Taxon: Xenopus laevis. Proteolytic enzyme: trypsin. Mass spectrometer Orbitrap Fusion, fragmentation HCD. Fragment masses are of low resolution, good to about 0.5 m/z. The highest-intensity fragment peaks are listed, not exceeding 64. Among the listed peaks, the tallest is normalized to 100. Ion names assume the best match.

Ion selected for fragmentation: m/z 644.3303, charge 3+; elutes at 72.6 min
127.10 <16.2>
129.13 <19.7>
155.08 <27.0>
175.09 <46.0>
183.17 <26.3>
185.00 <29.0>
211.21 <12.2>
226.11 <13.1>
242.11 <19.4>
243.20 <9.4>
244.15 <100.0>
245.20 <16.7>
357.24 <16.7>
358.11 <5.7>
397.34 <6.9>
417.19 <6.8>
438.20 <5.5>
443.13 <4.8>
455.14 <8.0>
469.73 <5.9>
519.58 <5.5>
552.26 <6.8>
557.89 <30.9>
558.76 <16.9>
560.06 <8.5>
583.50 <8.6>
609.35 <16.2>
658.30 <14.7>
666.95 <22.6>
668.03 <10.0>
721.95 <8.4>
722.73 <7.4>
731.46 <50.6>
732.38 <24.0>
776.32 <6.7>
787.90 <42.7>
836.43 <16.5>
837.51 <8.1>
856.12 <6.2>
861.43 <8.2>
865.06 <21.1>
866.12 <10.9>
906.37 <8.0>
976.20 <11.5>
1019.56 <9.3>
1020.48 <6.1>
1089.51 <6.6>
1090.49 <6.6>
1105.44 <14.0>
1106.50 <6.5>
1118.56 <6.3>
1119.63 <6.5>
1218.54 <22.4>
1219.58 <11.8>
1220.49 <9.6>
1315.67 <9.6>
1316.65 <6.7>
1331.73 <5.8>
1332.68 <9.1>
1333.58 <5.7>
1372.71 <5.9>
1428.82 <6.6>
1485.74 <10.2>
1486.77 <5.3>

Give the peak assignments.
244.15 → y2
731.46 → y12^2+
175.09 → a2
787.90 → y13^2+ or b14^2+
557.89 → y14^3+
185.00 → b2-H2O
666.95 → y11^2+
865.06 → y15^2+
129.13 → y1-H2O
242.11 → b3-H2O
357.24 → y3 or b4
836.43 → y14^2+
609.35 → y10^2+
226.11 → y2-H2O
1315.67 → y11-NH3
1019.56 → y8
1332.68 → y11
560.06 → y9^2+
906.37 → y7
1316.65 → y11-NH3 isotope
1118.56 → y9
856.12 → y15-H2O^2+
1020.48 → y8 isotope
1333.58 → y11 isotope

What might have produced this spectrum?
DSGPLEDVVIDRYDIPK
Probability correct: 0.99

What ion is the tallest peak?
The annotation at m/z 244.15 is y2, which stands for the last 2 residues (PK), charge 1+.

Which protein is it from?
peptidylprolyl isomerase (fkbp10.L, Q9I8P8), residues 20 to 36; it is shared, with other genes numbering 1.